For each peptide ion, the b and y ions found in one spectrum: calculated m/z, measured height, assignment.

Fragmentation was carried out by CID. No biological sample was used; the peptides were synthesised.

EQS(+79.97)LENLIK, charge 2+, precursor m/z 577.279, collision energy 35
244.166	30	y4^2
258.108	40	b2
260.197	320	y2
308.687	130	y5^2
373.281	220	y3
425.107	100	b3
448.728	40	y7^2
487.324	709	y4
512.757	50	y8^2
538.191	120	b4
616.366	999	y5
667.233	50	b5
729.451	130	y6
781.276	40	b6
894.360	30	b7
896.449	270	y7
1007.445	60	b8
1024.507	20	y8

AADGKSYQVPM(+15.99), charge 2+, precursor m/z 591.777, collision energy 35
263.106	619	y2
347.164	20	b7^2
362.174	110	y3
443.225	30	b5
490.233	20	y4
509.254	50	b10^2
520.740	30	y9^2
530.257	10	b6
556.258	10	y10^2
653.296	10	y5
693.320	30	b7
740.328	20	y6
821.379	150	b8
920.447	999	b9
1017.500	10	b10
1040.472	10	y9

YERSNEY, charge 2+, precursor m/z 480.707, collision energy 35
182.081	430	y1
293.113	240	b2
311.124	20	y2
325.648	10	b5^2
390.170	440	b6^2
449.214	250	b3
512.199	20	y4
536.246	20	b4
650.289	140	b5
668.300	250	y5
779.332	999	b6
797.342	40	y6

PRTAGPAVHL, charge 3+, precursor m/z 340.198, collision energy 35
127.584	20	b2^2
132.102	70	y1
178.108	30	b3^2
184.618	10	y3^2
213.627	50	b4^2
220.137	20	y4^2
242.137	100	b5^2
254.161	50	b2
269.161	999	y2
290.664	170	b6^2
297.174	300	y6^2
326.182	160	b7^2
355.209	30	b3
368.229	150	y3
375.716	40	b8^2
383.216	20	y8^2
426.246	150	b4
439.266	370	y4
444.246	400	b9^2
461.267	60	y9^2
483.267	609	b5
536.319	190	y5
593.341	70	y6
651.357	30	b7
750.426	10	b8

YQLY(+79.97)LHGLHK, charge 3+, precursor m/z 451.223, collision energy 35
147.113	30	y1
292.129	280	b2
397.256	10	y3
405.213	30	b3
474.229	60	y7^2
530.771	999	y8^2
591.336	10	y5
594.800	60	y9^2
603.279	110	b9^2
648.243	20	b4
704.420	10	y6

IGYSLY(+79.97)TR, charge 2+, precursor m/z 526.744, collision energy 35
171.113	40	b2
175.119	10	y1
276.167	90	y2
316.644	20	y4^2
334.176	190	b3
360.160	20	y5^2
421.208	160	b4
441.691	879	y6^2
470.202	70	y7^2
519.196	609	y3
534.292	40	b5
632.280	500	y4
719.312	999	y5
777.322	50	b6
878.370	10	b7
882.376	250	y6
939.397	390	y7

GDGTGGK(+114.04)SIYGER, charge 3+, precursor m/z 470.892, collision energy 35
173.056	60	b2
175.119	20	y1
230.077	10	b3
262.627	230	y4^2
304.162	30	y2
319.169	70	y5^2
331.125	50	b4
344.156	10	b7^2
361.183	490	y3
362.685	110	y6^2
387.672	30	b8^2
388.146	30	b5
444.215	450	b9^2
483.754	20	y7^2
512.265	120	y8^2
524.246	999	y4
525.746	370	b10^2
540.775	300	y9^2
591.299	60	y10^2
618.778	10	b12^2
619.810	350	y11^2
637.330	50	y5
687.306	40	b7
724.362	40	y6
774.338	20	b8
887.422	50	b9

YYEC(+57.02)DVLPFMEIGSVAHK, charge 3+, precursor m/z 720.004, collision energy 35
299.669	260	y6^2
327.134	120	b2
355.209	20	y3
356.211	10	y7^2
454.277	10	y4
456.177	60	b3
486.253	30	y9^2
541.309	30	y5
598.331	110	y6
608.313	380	y11^2
616.207	40	b4
664.855	320	y12^2
711.415	80	y7
731.234	30	b5
771.903	290	y14^2
830.303	60	b6
840.457	50	y8
851.918	669	y15^2
916.440	999	y16^2
943.387	60	b7
971.498	30	y9
997.971	130	y17^2
1006.450	30	b17^2
1187.508	20	b9
1215.619	120	y11
1328.703	10	y12
1447.591	20	b11

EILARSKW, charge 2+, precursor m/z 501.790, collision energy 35
205.097	500	y1
243.134	250	b2
292.182	20	b5^2
324.185	50	y5^2
333.192	60	y2
356.218	50	b3
380.727	729	y6^2
399.745	190	b7^2
420.224	110	y3
427.255	30	b4
437.269	300	y7^2
576.325	180	y4
583.356	90	b5
647.362	569	y5
670.388	60	b6
760.446	999	y6
798.483	789	b7

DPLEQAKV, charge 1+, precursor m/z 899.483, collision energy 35
326.171	10	b3
445.277	30	y4
455.214	30	b4
574.320	40	y5
583.272	80	b5
654.309	320	b6
687.404	30	y6
782.404	60	b7
784.456	999	y7